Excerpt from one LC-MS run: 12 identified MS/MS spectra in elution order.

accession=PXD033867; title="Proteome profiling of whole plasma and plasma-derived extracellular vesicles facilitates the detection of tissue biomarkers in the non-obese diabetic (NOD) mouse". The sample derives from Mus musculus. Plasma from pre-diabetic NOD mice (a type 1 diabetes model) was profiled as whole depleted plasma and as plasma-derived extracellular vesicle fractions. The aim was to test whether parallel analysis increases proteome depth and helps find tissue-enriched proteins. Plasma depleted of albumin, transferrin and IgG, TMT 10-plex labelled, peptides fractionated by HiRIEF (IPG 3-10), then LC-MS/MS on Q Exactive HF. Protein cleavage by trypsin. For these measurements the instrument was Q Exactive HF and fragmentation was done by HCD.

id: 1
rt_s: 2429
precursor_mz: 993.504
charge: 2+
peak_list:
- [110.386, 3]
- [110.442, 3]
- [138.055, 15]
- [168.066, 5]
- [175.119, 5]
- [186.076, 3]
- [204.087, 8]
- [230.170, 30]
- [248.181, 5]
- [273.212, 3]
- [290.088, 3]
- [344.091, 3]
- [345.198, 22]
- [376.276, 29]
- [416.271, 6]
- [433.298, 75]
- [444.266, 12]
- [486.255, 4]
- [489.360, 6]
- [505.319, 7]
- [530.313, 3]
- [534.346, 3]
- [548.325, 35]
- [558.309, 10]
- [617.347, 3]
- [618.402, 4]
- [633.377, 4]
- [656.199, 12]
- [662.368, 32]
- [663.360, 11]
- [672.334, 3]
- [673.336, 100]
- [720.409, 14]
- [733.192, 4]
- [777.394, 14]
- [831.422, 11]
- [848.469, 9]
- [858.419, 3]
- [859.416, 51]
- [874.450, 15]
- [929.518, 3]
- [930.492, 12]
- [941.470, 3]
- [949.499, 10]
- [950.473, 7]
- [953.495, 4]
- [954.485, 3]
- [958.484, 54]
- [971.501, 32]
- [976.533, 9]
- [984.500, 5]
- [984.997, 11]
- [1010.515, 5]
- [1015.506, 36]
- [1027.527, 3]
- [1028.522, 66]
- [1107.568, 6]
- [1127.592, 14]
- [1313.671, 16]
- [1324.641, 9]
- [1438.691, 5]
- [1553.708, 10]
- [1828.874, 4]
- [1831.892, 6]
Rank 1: [+229.1629]-DVNDWVGPPN[+0.9840]NN[+0.9840]GK[+229.1629]
ID confidence: highly likely
Not ruled out: n/a
Intensity explained: 78%
Bonds covered: 13 of 13
Neutral mass: 1984.993 Da
Explained peaks: 230.170 [intact tag]; 345.198 [b1]; 376.276 [y1]; 416.271 [a2]; 433.298 [y2]; 444.266 [b2]; 486.255 [y7^2]; 530.313 [a3]; 548.325 [y3]; 558.309 [b3]; 662.368 [y4]; 673.336 [b4]; 777.394 [y5]; 831.422 [a5]; 859.416 [b5]; 874.450 [y6]; 930.492 [a6]; 958.484 [b6]; 971.501 [y7]; 984.500 [precursor-18^2]; 984.997 [precursor-17^2]; 1015.506 [b7]; 1028.522 [y8]; 1127.592 [y9]; 1313.671 [y10]; 1324.641 [b10]; 1438.691 [b11]; 1553.708 [b12]

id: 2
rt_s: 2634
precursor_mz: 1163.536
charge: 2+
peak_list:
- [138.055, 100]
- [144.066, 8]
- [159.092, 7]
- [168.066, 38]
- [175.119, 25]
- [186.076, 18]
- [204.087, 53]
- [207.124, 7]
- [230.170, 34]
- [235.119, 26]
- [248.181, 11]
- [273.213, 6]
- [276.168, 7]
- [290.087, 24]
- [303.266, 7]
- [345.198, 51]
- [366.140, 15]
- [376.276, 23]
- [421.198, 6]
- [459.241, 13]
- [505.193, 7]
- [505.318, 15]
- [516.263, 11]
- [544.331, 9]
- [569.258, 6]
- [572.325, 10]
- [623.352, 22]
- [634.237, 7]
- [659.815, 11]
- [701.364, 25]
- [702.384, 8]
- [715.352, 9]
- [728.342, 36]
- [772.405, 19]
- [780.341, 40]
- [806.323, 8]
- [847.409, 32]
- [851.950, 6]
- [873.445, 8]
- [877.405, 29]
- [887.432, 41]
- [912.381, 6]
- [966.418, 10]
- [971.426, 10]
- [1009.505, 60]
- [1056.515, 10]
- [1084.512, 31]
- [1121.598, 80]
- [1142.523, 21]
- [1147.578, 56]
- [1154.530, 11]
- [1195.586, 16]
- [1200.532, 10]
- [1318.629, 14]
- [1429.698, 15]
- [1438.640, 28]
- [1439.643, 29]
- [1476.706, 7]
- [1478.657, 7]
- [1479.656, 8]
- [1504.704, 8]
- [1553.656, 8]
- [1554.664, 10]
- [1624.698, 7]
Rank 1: [+229.1629]-DNLEAN[+0.9840]YQNADQYFYAR with an M+1 precursor
ID confidence: highly likely
Not ruled out: n/a
Intensity explained: 28%
Bonds covered: 8 of 16
Neutral mass: 2325.057 Da (M+1 peak)
Explained peaks: 175.119 [y1]; 230.170 [intact tag]; 345.198 [b1]; 459.241 [b2]; 544.331 [a3]; 572.325 [b3]; 701.364 [b4]; 772.405 [b5]; 847.409 [y6]; 887.432 [b6]; 1154.530 [precursor-17^2]; 1438.640 [y11]; 1439.643 [y11 iso1]; 1478.657 [b11]; 1479.656 [b11 iso1]; 1553.656 [y12]; 1554.664 [y12 iso1]; 1624.698 [y13]

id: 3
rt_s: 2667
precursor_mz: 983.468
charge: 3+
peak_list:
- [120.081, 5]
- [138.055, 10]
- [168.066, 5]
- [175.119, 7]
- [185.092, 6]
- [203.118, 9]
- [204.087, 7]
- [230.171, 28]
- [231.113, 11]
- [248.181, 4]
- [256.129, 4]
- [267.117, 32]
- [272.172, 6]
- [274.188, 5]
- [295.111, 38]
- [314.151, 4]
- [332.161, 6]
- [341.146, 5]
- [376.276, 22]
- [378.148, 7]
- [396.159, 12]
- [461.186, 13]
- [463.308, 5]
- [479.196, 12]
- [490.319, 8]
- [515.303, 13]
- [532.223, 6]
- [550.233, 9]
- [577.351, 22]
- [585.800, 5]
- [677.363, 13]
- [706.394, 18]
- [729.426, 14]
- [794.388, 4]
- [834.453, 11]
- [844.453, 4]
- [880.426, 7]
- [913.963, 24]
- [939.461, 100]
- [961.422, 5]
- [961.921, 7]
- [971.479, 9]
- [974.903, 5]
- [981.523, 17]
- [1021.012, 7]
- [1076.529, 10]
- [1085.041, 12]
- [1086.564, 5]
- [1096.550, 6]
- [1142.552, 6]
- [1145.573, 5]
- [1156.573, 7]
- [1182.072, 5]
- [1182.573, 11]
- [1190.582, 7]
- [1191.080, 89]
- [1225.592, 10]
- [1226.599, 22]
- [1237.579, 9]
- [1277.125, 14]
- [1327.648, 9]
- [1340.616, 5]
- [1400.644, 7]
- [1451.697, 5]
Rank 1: M[+15.9949]FTTAPDQVDK[+229.1629]EDEDFQESNK[+229.1629]
ID confidence: almost certain
Not ruled out: n/a
Intensity explained: 62%
Bonds covered: 18 of 20
Neutral mass: 2947.382 Da
Explained peaks: 120.081 [F immonium]; 230.171 [intact tag]; 231.113 [b2-64]; 267.117 [a2]; 295.111 [b2]; 332.161 [b3-64]; 341.146 [PDQ internal]; 376.276 [y1]; 378.148 [b3-18]; 396.159 [b3]; 479.196 [b4-18]; 490.319 [y2]; 550.233 [b5-18]; 577.351 [y3]; 706.394 [y4]; 834.453 [y5]; 913.963 [y11^2]; 971.479 [y12^2]; 981.523 [y6]; 1021.012 [y13^2]; 1076.529 [y14-17^2]; 1085.041 [y14^2]; 1096.550 [y7]; 1142.552 [y15^2]; 1182.072 [y16-18^2]; 1182.573 [y16-17^2]; 1191.080 [y16^2]; 1225.592 [y8]; 1226.599 [y17^2]; 1277.125 [y18^2]; 1327.648 [y19^2]; 1340.616 [y9]

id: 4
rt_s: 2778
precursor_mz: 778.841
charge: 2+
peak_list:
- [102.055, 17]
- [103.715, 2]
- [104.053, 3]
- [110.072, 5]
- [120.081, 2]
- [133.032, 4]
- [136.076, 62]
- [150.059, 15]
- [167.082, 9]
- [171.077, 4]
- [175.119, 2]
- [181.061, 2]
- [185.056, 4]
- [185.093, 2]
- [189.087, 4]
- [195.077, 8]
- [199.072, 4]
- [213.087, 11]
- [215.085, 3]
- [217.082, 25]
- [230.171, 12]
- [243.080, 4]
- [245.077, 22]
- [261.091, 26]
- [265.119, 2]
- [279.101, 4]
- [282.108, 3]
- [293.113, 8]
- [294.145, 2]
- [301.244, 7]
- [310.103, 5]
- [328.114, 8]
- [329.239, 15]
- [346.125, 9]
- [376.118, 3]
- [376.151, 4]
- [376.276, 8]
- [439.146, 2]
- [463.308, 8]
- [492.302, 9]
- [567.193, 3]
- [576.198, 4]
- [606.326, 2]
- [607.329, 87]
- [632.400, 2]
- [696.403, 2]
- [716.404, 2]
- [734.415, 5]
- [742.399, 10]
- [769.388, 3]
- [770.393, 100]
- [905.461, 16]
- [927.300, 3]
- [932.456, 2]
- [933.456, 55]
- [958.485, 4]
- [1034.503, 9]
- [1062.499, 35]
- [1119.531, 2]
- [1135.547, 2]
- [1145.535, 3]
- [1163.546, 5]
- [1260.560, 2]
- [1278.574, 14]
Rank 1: [+229.1629]-VYDYYETDEM
ID confidence: almost certain
Not ruled out: n/a
Intensity explained: 82%
Bonds covered: 9 of 9
Neutral mass: 1555.667 Da
Explained peaks: 102.055 [E immonium]; 104.053 [M immonium]; 136.076 [Y immonium]; 150.059 [y1]; 189.087 [TD-28 internal]; 199.072 [TD-18 internal]; 217.082 [TD internal]; 230.171 [intact tag]; 245.077 [DE internal]; 261.091 [y2-18]; 265.119 [YE-28 internal]; 279.101 [y2]; 293.113 [YE internal]; 301.244 [a1]; 328.114 [ETD-18 internal]; 329.239 [b1]; 346.125 [ETD internal]; 376.118 [y3-18]; 492.302 [b2]; 607.329 [b3]; 742.399 [a4]; 770.393 [b4]; 905.461 [a5]; 933.456 [b5]; 1034.503 [a6]; 1062.499 [b6]; 1135.547 [a7]; 1145.535 [b7-18]; 1163.546 [b7]; 1260.560 [b8-18]; 1278.574 [b8]

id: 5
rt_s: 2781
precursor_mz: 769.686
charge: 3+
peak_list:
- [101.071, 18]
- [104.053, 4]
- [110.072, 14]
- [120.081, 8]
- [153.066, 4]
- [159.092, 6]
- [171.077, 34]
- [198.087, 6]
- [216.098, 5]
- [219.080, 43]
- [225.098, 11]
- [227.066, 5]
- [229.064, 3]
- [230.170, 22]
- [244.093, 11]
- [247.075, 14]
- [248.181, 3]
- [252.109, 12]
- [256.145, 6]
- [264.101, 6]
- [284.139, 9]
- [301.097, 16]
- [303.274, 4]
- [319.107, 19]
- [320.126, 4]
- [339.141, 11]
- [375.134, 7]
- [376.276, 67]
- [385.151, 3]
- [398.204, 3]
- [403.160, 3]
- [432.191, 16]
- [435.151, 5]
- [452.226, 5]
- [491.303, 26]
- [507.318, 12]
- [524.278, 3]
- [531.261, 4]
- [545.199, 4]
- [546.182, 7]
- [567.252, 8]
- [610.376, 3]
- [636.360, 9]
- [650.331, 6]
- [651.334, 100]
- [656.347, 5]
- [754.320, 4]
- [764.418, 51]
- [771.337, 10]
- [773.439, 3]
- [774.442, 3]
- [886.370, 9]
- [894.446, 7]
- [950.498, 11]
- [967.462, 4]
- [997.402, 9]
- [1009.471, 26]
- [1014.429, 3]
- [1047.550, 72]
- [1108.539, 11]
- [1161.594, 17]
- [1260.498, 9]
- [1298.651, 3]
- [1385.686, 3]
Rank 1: DMQDGFDISHNPWIC[+57.0215]DK[+229.1629]
ID confidence: almost certain
Not ruled out: n/a
Intensity explained: 68%
Bonds covered: 11 of 16
Neutral mass: 2306.036 Da
Explained peaks: 101.071 [Q immonium]; 104.053 [M immonium]; 110.072 [H immonium]; 120.081 [F immonium]; 159.092 [W immonium]; 216.098 [QD-28 internal]; 219.080 [a2]; 225.098 [SH internal]; 229.064 [b2-18]; 230.170 [intact tag]; 244.093 [QD internal]; 247.075 [b2]; 252.109 [HN internal]; 256.145 [PW-28 internal]; 284.139 [PW internal]; 320.126 [DGF internal]; 339.141 [SHN internal]; 375.134 [b3]; 376.276 [y1]; 435.151 [DGFD internal]; 452.226 [ISHN internal]; 491.303 [y2]; 524.278 [y6^2]; 651.334 [y3]; 764.418 [y4]; 950.498 [y5]; 1047.550 [y6]; 1161.594 [y7]; 1260.498 [b11]; 1298.651 [y8]; 1385.686 [y9]

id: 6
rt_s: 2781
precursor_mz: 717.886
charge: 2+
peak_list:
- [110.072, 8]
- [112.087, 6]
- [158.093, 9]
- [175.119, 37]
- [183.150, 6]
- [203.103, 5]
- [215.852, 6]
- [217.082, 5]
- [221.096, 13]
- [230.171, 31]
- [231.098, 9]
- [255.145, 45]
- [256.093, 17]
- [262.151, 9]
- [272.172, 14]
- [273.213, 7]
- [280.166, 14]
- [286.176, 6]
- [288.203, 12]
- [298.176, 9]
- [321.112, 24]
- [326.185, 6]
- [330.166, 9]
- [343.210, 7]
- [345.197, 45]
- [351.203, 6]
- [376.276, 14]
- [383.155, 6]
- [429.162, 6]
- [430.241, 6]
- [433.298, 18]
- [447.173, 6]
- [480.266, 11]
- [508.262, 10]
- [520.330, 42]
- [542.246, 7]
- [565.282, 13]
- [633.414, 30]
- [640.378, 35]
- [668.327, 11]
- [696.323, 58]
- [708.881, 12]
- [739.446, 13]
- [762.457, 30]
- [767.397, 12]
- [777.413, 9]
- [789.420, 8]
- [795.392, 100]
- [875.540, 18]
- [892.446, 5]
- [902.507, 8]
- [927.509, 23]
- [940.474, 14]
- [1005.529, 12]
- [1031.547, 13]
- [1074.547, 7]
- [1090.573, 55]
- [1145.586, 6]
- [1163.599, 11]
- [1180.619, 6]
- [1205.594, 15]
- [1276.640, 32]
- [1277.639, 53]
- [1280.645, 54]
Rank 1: [+229.1629]-DYGMVPISAPR
ID confidence: almost certain
Not ruled out: n/a
Intensity explained: 54%
Bonds covered: 10 of 10
Neutral mass: 1433.757 Da
Explained peaks: 112.087 [R-17 immonium]; 158.093 [y1-17]; 175.119 [y1]; 230.171 [intact tag]; 255.145 [y2-17]; 272.172 [y2]; 280.166 [PIS-18 internal]; 298.176 [PIS internal]; 326.185 [y3-17]; 343.210 [y3]; 345.197 [b1]; 430.241 [y4]; 480.266 [a2]; 508.262 [b2]; 565.282 [b3]; 640.378 [y6]; 668.327 [a4]; 696.323 [b4]; 708.881 [precursor-18^2]; 739.446 [y7]; 767.397 [a5]; 795.392 [b5]; 892.446 [b6]; 927.509 [y9]; 1005.529 [b7]; 1074.547 [b8-18]; 1090.573 [y10]; 1145.586 [b9-18]; 1163.599 [b9]

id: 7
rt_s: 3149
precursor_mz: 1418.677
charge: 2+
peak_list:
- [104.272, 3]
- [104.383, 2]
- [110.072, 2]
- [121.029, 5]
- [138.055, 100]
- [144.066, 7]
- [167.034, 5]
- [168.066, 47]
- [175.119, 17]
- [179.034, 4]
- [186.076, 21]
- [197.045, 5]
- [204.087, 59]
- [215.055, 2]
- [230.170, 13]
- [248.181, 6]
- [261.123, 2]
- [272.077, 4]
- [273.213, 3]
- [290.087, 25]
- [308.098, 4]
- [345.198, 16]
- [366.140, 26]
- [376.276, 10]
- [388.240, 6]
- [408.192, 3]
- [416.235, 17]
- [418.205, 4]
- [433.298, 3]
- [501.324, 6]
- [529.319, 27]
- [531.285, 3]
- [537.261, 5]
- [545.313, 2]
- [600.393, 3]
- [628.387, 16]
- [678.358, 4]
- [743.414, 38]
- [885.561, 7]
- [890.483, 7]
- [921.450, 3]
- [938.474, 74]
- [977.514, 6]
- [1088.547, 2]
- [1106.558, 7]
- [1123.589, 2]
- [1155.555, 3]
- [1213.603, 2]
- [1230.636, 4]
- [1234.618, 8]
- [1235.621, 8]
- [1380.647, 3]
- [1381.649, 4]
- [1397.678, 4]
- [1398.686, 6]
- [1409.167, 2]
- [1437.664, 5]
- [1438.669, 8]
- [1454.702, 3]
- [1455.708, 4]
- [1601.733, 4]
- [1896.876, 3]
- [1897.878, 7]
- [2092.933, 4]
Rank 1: [+229.1629]-DALVDFSEQYGPETDPYFIQDR with an M+2 precursor
ID confidence: almost certain
Not ruled out: n/a
Intensity explained: 47%
Bonds covered: 16 of 21
Neutral mass: 2835.339 Da (M+2 peak)
Explained peaks: 175.119 [y1]; 230.170 [intact tag]; 345.198 [b1]; 388.240 [a2]; 408.192 [PYF internal]; 416.235 [b2]; 418.205 [y3]; 501.324 [a3]; 529.319 [b3]; 531.285 [y4]; 600.393 [a4]; 628.387 [b4]; 678.358 [y5]; 743.414 [b5]; 890.483 [b6]; 921.450 [y7-17]; 938.474 [y7]; 977.514 [b7]; 1088.547 [b8-18]; 1106.558 [b8]; 1234.618 [b9]; 1235.621 [b9 iso1]; 1380.647 [y11]; 1381.649 [y11 iso1]; 1397.678 [b10]; 1398.686 [b10 iso1]; 1409.167 [precursor-17^2]; 1437.664 [y12]; 1438.669 [y12 iso1]; 1454.702 [b11]; 1455.708 [b11 iso1]; 1896.876 [b15]; 1897.878 [b15 iso1]

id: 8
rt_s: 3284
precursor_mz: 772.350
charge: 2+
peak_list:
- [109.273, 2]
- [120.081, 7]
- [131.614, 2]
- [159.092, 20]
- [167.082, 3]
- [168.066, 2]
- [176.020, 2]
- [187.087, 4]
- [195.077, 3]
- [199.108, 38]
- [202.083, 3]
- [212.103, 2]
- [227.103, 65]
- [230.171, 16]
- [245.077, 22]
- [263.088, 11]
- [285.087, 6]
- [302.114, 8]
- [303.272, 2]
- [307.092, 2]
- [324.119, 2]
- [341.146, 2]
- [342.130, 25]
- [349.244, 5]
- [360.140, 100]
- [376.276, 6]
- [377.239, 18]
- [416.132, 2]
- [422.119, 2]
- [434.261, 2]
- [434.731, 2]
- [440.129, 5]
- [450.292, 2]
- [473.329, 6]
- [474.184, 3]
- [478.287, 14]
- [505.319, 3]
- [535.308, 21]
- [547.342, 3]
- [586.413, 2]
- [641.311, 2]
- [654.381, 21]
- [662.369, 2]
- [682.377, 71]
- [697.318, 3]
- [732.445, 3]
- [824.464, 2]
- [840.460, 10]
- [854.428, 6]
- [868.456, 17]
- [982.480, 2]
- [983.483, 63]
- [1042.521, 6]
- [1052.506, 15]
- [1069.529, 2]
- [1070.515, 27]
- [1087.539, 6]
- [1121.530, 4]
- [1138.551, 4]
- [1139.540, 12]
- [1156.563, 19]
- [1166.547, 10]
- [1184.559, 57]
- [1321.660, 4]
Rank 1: [+229.1629]-FTGFWDSNPED
ID confidence: almost certain
Not ruled out: n/a
Intensity explained: 86%
Bonds covered: 9 of 10
Neutral mass: 1542.685 Da
Explained peaks: 120.081 [F immonium]; 159.092 [W immonium]; 199.108 [PE-28 internal]; 202.083 [SN internal]; 212.103 [NP internal]; 227.103 [PE internal]; 230.171 [intact tag]; 245.077 [y2-18]; 263.088 [y2]; 302.114 [WD internal]; 341.146 [NPE internal]; 342.130 [y3-18]; 349.244 [a1]; 360.140 [y3]; 377.239 [b1]; 450.292 [a2]; 474.184 [y4]; 478.287 [b2]; 535.308 [b3]; 654.381 [a4]; 682.377 [b4]; 840.460 [a5]; 868.456 [b5]; 983.483 [b6]; 1042.521 [a7]; 1052.506 [b7-18]; 1070.515 [b7]; 1156.563 [a8]; 1166.547 [b8-18]; 1184.559 [b8]

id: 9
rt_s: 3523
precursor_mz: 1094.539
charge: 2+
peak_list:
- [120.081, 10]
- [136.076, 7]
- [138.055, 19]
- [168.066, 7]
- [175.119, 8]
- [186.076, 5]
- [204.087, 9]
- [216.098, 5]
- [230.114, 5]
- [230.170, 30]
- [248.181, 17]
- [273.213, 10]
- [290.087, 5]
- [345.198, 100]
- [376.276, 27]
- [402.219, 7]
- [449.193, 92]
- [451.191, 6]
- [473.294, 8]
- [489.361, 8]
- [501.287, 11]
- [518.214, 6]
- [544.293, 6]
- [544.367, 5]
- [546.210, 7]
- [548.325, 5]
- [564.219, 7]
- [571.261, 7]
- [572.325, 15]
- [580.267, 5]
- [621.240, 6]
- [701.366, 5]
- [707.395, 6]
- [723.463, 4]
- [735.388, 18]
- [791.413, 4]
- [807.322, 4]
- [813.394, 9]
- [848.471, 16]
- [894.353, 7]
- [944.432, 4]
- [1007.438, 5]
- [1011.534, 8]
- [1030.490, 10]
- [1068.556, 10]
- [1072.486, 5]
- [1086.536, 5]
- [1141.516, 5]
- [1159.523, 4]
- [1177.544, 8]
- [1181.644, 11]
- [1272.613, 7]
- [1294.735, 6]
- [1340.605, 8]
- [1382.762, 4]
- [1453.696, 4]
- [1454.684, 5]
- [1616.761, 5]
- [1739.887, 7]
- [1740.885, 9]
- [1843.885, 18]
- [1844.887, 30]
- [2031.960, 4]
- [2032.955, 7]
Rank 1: [+229.1629]-N[+0.9840]GVAYLYGIISWGDGC[+57.0215]GR
ID confidence: almost certain
Not ruled out: n/a
Intensity explained: 67%
Bonds covered: 15 of 17
Neutral mass: 2187.063 Da
Explained peaks: 136.076 [Y immonium]; 175.119 [y1]; 230.170 [intact tag]; 345.198 [b1]; 402.219 [b2]; 449.193 [y4]; 473.294 [a3]; 501.287 [b3]; 546.210 [y5-18]; 564.219 [y5]; 572.325 [b4]; 580.267 [y11-18^2]; 621.240 [y6]; 707.395 [a5]; 735.388 [b5]; 807.322 [y7]; 848.471 [b6]; 894.353 [y8]; 1007.438 [y9]; 1011.534 [b7]; 1068.556 [b8]; 1159.523 [y11-18]; 1177.544 [y11]; 1181.644 [b9]; 1294.735 [b10]; 1340.605 [y12]; 1453.696 [y13]; 1616.761 [y14]; 1739.887 [b14]; 1740.885 [b14 iso1]; 1843.885 [y17]; 1844.887 [y17 iso1]

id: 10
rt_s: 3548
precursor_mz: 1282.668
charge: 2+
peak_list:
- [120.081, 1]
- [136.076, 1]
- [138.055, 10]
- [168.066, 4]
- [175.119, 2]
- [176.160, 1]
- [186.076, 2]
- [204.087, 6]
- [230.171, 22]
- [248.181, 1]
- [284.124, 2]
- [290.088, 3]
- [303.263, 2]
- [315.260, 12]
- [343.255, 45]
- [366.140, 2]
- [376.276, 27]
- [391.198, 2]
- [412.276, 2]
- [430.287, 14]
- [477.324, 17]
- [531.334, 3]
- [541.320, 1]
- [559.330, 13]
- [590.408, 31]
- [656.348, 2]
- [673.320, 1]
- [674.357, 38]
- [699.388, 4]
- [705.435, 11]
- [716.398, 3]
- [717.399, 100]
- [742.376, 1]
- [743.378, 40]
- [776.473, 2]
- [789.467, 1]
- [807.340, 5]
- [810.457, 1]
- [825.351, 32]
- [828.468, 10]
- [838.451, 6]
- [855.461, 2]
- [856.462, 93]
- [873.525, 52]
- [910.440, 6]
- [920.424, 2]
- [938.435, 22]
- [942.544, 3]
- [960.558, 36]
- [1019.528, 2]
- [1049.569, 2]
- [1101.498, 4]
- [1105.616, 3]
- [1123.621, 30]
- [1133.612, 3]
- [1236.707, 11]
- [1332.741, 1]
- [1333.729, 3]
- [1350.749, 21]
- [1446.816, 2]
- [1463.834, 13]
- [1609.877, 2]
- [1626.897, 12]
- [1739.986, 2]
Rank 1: [+229.1629]-ISEDC[+47.9847]LYLNIYSPADLTK[+229.1629]
ID confidence: highly likely
Not ruled out: n/a
Intensity explained: 63%
Bonds covered: 17 of 17
Neutral mass: 2563.321 Da
Explained peaks: 136.076 [Y immonium]; 230.171 [intact tag]; 284.124 [PAD internal]; 315.260 [a1]; 343.255 [b1]; 376.276 [y1]; 391.198 [YLN internal]; 412.276 [b2-18]; 430.287 [b2]; 477.324 [y2]; 531.334 [a3]; 541.320 [b3-18]; 559.330 [b3]; 590.408 [y3]; 656.348 [b4-18]; 674.357 [b4]; 705.435 [y4]; 776.473 [y5]; 807.340 [b5-18]; 825.351 [b5]; 873.525 [y6]; 910.440 [a6]; 920.424 [b6-18]; 938.435 [b6]; 942.544 [y7-18]; 960.558 [y7]; 1101.498 [b7]; 1105.616 [y8-18]; 1123.621 [y8]; 1236.707 [y9]; 1332.741 [y10-18]; 1333.729 [y10-17]; 1350.749 [y10]; 1446.816 [y11-17]; 1463.834 [y11]; 1609.877 [y12-17]; 1626.897 [y12]; 1739.986 [y13]

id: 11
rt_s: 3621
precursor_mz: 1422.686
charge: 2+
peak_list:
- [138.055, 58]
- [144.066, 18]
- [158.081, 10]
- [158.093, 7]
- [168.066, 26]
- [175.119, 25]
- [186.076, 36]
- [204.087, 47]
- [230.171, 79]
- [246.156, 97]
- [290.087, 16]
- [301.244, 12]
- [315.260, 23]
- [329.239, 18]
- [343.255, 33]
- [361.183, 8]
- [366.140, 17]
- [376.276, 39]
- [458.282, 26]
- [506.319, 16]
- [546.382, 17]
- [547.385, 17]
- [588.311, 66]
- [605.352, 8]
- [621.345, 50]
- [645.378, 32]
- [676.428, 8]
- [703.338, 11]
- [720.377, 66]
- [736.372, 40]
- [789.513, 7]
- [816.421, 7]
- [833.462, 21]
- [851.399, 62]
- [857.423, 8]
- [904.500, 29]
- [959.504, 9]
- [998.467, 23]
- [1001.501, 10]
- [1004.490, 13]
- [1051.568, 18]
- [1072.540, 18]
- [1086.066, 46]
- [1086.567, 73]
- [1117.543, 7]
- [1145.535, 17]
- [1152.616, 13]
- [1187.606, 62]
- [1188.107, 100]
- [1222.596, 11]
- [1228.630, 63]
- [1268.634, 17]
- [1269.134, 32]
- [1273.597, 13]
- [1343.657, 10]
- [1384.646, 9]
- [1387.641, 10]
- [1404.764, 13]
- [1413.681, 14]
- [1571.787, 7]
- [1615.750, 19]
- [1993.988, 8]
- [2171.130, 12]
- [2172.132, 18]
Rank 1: [+229.1629]-IYDDDFFQNLDGVANALDNIDAR with an M+1 precursor
ID confidence: highly likely
Not ruled out: n/a
Intensity explained: 42%
Bonds covered: 19 of 22
Neutral mass: 2843.357 Da (M+1 peak)
Explained peaks: 158.093 [y1-17]; 175.119 [y1]; 230.171 [intact tag]; 246.156 [y2]; 315.260 [a1]; 343.255 [b1]; 361.183 [y3]; 506.319 [b2]; 588.311 [y5]; 621.345 [b3]; 703.338 [y6]; 736.372 [b4]; 816.421 [y7]; 851.399 [b5]; 998.467 [b6]; 1001.501 [y9]; 1072.540 [y10]; 1117.543 [a7]; 1145.535 [b7]; 1228.630 [y12]; 1273.597 [b8]; 1343.657 [y13]; 1387.641 [b9]; 1413.681 [precursor-17^2]; 1615.750 [b11]

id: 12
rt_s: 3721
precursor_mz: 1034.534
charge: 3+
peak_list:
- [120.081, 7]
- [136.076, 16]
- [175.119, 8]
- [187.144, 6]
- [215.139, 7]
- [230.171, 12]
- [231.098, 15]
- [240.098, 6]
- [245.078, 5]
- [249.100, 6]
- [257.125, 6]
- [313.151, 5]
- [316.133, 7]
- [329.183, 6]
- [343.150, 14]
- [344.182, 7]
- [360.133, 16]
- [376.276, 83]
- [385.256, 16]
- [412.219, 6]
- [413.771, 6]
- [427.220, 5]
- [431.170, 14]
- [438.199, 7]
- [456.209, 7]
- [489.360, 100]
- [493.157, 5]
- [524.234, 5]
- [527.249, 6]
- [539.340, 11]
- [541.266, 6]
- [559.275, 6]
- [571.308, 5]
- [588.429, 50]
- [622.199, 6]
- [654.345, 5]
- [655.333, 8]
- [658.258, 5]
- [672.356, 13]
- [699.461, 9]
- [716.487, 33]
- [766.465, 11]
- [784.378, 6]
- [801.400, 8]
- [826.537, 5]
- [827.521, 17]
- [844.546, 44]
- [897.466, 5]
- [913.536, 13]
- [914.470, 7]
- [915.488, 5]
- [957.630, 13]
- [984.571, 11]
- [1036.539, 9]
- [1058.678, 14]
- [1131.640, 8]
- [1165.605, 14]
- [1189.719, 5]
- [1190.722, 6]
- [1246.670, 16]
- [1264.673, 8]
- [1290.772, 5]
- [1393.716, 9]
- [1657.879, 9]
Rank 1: TELTNIELLDDFDEYTMTIQQVIK[+229.1629]
ID confidence: almost certain
Not ruled out: n/a
Intensity explained: 65%
Bonds covered: 14 of 23
Neutral mass: 3100.580 Da
Explained peaks: 120.081 [F immonium]; 136.076 [Y immonium]; 187.144 [LT-28 internal]; 215.139 [LT internal]; 230.171 [intact tag]; 231.098 [b2]; 245.078 [DE internal]; 257.125 [QQ internal]; 329.183 [LTN internal]; 344.182 [b3]; 376.276 [y1]; 427.220 [b4-18]; 489.360 [y2]; 493.157 [DDFD internal]; 541.266 [b5-18]; 559.275 [b5]; 588.429 [y3]; 654.345 [b6-18]; 655.333 [b6-17]; 672.356 [b6]; 699.461 [y4-17]; 716.487 [y4]; 784.378 [b7-17]; 801.400 [b7]; 827.521 [y5-17]; 844.546 [y5]; 957.630 [y6]; 1058.678 [y7]; 1189.719 [y8]; 1190.722 [y8 iso1]; 1290.772 [y9]